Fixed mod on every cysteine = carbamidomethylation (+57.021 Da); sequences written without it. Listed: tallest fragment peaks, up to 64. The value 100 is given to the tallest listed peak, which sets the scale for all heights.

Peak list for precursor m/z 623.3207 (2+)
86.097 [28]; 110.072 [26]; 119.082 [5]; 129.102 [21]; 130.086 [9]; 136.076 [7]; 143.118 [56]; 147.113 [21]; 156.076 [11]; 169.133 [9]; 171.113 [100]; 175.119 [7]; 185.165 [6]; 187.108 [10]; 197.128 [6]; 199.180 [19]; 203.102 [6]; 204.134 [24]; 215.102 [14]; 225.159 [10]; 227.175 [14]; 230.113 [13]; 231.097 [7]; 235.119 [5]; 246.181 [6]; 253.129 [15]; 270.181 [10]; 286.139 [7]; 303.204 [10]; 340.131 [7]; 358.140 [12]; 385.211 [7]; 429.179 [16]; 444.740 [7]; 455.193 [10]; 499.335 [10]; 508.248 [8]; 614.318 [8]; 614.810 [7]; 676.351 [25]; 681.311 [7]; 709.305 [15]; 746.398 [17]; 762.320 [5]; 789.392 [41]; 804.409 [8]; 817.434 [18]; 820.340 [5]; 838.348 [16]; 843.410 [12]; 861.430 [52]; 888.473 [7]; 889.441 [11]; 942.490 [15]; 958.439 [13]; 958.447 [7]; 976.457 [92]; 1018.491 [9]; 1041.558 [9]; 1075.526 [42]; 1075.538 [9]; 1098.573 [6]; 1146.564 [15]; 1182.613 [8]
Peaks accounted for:
ion	m/z
y1	147.113
y2	246.181
y6	676.351
y7	804.409
y8	861.430
y9	976.457
y10	1075.526
y11	1146.564
b2	171.113
b3	270.181
b4	385.211
y1-H2O	129.102
y1-NH3	130.086
y9-H2O	958.447
a2	143.118
prec-H2O(2+)	614.318
prec-NH3(2+)	614.810
internal VD-CO	187.108
internal VD	215.102
internal AVD	286.139
L/I immonium	86.097
Best hit: VAVDGQSDS[+27.9949]IVK, low, 45%; else VAVDGQS[+27.9949]DSIVK, low, 40%
Localization is not certain.
Neutral mass: 1244.627 Da

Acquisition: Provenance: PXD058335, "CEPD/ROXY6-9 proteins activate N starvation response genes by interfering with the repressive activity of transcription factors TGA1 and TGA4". The biological material was derived from Arabidopsis thaliana. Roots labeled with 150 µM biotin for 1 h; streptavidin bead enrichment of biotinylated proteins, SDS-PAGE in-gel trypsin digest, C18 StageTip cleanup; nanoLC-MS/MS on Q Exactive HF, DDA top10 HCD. Recorded for this sample: strain: Col-0; material: root; treatment: biotin 150 µM, 1 h; extract: streptavidin pull-down of biotinylated proteins. The sample was digested using trypsin. Note that the instrument was Q Exactive HF. The peak lists were processed by MaxQuant, which moves fragments of known charge to their 1+ m/z.